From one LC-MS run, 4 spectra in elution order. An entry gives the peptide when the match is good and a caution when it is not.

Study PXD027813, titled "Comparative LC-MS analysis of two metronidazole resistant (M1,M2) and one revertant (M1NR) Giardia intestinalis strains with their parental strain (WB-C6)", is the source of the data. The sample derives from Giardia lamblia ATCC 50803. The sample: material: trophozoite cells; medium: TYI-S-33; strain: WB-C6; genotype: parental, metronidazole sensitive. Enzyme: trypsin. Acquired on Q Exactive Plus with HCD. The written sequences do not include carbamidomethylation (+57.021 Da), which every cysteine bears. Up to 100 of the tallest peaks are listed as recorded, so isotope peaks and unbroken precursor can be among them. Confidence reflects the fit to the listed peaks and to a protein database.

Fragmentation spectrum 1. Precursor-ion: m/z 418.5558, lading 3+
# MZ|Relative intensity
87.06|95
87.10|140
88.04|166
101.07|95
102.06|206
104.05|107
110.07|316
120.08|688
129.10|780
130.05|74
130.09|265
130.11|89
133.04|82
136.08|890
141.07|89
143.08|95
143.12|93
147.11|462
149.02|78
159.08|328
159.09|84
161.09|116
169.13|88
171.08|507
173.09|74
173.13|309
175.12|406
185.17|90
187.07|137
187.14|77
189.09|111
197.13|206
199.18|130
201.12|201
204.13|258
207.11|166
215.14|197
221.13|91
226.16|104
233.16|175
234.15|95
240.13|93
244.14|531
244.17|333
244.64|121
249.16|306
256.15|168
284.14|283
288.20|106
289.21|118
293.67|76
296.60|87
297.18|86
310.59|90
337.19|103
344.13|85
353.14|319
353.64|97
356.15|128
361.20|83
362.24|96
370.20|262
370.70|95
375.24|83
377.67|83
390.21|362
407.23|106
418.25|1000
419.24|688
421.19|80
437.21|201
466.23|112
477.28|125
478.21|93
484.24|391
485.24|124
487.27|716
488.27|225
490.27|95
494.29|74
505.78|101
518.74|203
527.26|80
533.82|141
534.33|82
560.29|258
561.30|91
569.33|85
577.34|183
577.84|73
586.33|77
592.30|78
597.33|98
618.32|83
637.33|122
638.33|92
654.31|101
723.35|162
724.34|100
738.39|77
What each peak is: none made
Matches: unassigned

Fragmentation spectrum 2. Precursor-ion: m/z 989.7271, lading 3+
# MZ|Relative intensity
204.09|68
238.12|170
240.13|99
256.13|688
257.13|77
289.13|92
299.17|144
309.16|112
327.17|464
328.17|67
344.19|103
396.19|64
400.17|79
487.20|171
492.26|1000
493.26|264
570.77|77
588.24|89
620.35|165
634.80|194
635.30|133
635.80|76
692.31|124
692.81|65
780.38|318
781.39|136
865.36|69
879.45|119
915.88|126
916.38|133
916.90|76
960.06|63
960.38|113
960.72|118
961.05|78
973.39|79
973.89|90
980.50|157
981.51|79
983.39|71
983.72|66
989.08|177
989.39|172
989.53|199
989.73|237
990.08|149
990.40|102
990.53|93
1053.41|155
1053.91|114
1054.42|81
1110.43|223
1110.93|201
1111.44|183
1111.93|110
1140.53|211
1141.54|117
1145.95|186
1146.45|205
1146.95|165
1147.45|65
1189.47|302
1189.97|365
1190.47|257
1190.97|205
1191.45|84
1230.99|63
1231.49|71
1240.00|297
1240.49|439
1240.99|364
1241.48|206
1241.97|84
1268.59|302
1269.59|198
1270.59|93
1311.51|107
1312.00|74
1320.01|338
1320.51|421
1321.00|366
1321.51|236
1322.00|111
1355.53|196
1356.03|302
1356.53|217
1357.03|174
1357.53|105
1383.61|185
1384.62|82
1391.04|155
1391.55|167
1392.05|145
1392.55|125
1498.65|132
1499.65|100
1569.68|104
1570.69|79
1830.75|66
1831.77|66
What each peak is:
ion	m/z
y4	492.26
y5	620.35
y6	780.38
y7	879.45
y8	980.50
y9	1140.53
y9^2	570.77
y11	1268.59
y11^2	634.80
y26^3	960.72
y4-NH3^2	238.12
p^3	989.73
y4+i	493.26
y11^2+i	635.30
y11^2+2i	635.80
y6+i	781.39
y8+i	981.51
y9+i	1141.54
y11+i	1269.59
y11+2i	1270.59
Matches:
1. SPTACTSANCDTCADSGACTVCKPGYR [0.80]
2. SPTACTSANCDTCASDGACTVCKPGYR [0.05]
The order of two neighbouring residues is in doubt.

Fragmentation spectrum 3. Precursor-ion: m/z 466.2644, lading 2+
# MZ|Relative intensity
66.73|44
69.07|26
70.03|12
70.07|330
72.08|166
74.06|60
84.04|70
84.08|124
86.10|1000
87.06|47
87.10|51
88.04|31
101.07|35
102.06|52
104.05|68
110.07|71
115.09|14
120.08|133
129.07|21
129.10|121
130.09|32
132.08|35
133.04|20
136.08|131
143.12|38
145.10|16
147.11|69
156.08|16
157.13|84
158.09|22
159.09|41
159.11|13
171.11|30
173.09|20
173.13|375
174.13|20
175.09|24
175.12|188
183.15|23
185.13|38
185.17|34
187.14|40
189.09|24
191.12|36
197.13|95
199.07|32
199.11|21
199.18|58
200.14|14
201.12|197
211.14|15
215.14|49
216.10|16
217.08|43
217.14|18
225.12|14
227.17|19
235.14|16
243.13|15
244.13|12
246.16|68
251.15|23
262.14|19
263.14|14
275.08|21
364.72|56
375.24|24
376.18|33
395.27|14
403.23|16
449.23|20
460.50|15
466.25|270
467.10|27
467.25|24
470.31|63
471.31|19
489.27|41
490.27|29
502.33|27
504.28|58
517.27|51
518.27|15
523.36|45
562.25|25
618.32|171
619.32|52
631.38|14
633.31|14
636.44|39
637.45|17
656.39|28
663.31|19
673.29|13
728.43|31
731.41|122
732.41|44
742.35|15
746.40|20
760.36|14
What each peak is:
ion	m/z
y1	175.12
y3	403.23
y4	517.27
y5	618.32
y6	731.41
b2	201.12
y1-NH3	158.09
a2	173.13
imm(T)	74.06
imm(L/I)	86.10
imm(N)	87.06
imm(D)	88.04
imm(L/I)+i	87.10
a2+i	174.13
y4+i	518.27
y5+i	619.32
y6+i	732.41
Matches:
1. SLITNIDR [0.80]

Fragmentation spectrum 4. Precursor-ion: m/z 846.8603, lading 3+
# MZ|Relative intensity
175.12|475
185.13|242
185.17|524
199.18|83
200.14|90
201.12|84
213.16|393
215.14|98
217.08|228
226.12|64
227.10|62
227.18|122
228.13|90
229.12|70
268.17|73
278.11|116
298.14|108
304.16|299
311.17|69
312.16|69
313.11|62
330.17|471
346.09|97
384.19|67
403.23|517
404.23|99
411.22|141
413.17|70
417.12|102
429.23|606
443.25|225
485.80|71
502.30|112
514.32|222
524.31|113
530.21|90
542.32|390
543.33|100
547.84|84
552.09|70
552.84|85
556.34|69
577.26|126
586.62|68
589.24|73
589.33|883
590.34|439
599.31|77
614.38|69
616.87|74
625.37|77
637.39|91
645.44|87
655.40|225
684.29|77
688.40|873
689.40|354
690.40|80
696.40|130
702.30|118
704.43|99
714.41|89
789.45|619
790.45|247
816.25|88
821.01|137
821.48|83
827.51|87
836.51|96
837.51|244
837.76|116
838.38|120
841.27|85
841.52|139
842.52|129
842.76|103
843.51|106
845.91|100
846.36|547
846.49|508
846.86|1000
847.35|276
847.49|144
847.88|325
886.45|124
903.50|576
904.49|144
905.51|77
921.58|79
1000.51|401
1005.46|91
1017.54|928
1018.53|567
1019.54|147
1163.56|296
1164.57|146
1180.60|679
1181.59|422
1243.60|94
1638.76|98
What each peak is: none made
Matches: no reliable match